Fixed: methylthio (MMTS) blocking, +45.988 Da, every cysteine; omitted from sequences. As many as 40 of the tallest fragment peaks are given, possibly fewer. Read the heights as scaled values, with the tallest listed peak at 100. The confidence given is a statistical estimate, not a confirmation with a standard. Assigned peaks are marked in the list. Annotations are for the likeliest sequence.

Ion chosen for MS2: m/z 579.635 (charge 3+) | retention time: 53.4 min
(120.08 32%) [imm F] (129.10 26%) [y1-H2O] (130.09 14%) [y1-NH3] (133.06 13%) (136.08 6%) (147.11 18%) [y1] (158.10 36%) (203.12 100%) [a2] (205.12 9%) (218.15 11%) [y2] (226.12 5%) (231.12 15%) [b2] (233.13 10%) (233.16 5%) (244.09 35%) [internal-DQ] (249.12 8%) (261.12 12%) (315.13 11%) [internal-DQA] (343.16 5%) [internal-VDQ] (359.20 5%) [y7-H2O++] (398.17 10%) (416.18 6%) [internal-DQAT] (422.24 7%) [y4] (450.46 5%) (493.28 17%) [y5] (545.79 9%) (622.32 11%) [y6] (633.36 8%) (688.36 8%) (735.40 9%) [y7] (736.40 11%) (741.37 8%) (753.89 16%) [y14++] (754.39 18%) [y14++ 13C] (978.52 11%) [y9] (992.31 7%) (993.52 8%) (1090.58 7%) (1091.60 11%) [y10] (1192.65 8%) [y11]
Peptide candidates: {"MVDQATLDKLEAGFAK": 0.99}
Calculated mass: 1735.8815 Da
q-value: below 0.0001
Observed mass: 1735.883 Da

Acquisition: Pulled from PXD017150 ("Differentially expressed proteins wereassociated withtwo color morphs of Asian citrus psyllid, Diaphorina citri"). The sample is from Diaphorina citri. The study compares protein profiles of blue and non-blue (gray and yellow) color morphs of the Asian citrus psyllid, which differ in flight capacity and in how efficiently they transmit the Huanglongbing-associated bacterium. It also asks how infection with that bacterium changes the abundance of immunity-related proteins in each morph. The digest was prepared with trypsin. MS/MS acquired on Q Exactive.